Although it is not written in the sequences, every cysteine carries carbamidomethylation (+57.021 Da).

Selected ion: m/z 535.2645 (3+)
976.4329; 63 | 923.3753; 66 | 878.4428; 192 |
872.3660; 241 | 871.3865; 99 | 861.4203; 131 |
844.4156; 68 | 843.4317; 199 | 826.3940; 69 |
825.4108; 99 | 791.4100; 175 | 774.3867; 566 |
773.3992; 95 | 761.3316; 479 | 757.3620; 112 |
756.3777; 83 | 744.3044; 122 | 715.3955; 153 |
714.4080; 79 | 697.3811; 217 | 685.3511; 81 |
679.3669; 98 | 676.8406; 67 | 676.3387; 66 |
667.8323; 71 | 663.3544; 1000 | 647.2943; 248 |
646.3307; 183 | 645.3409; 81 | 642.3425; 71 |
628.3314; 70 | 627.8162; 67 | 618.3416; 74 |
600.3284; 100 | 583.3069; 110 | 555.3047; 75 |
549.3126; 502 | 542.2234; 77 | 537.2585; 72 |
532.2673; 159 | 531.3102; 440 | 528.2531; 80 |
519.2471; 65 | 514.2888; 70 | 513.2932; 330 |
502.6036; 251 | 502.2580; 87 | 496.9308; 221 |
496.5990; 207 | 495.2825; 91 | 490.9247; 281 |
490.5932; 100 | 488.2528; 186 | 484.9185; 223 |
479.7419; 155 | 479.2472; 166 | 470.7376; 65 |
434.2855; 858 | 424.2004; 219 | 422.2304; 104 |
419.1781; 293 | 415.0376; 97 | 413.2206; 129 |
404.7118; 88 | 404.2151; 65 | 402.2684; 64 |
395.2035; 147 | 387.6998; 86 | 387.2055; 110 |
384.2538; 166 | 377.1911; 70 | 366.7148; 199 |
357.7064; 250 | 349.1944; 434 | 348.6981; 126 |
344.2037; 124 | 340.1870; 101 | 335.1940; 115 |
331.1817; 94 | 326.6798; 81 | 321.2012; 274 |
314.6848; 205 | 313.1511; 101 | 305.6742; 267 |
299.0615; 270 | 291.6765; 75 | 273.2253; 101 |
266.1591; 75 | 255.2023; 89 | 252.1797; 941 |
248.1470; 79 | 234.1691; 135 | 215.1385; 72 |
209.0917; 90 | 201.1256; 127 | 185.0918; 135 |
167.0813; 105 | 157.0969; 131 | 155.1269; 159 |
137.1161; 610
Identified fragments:
155.1269  y1
252.1797  y2
419.1781  y3
532.2673  y4
647.2943  y5
761.3316  y6
273.2253  b2
137.1161  b2(2+)
402.2684  b3
531.3102  b4
266.1591  b4(2+)
314.6848  b5(2+)
715.3955  b6
422.2304  b7(2+)
479.2472  b8(2+)
234.1691  y2-H2O
321.2012  y3-H3PO4
434.2855  y4-H3PO4
549.3126  y5-H3PO4
663.3544  y6-H3PO4
744.3044  y6-NH3
791.4100  y7-H3PO4
871.3865  y7-H2O
872.3660  y7-NH3
878.4428  y8-H3PO4
488.2528  y9-H3PO4(2+)
685.3511  y12-H3PO4(2+)
384.2538  b3-H2O
514.2888  b4-NH3
697.3811  b6-H2O
349.1944  b6-H2O(2+)
413.2206  b7-H2O(2+)
470.7376  b8-NH3(2+)
528.2531  b9-NH3(2+)
627.8162  b11-H3PO4(2+)
676.3387  b12-H3PO4(2+)
502.6036  p-H3PO4(3+)
157.0969  internal PS-CO
167.0813  internal PS-H2O
185.0918  internal PS
313.1511  internal PSQ
377.1911  internal K[+8.0142]EE-H2O
395.2035  internal K[+8.0142]EE
542.2234  internal PSQND
479.7419  b8(2+) M+1
676.8406  b12-H3PO4(2+) M+1
Proposed peptide: K[+8.0142]K[+8.0142]EEPSQNDIS[+79.9663]PK[+8.0142] (firm)
Mods: a heavy SILAC label on K1, a heavy SILAC label on K2, phosphorylation on S11 and a heavy SILAC label on K13
Chemical formula: C45[13C]18H107N12[15N]6O27P
Bonds covered: 11 of 12
Protein match: Nucleolar RNA helicase 2 (DDX21, Q9NR30)
Species: Homo sapiens

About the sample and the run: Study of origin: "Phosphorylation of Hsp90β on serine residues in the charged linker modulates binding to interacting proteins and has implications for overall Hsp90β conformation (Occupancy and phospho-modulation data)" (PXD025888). Sample: Homo sapiens. The data come from Orbitrap Fusion.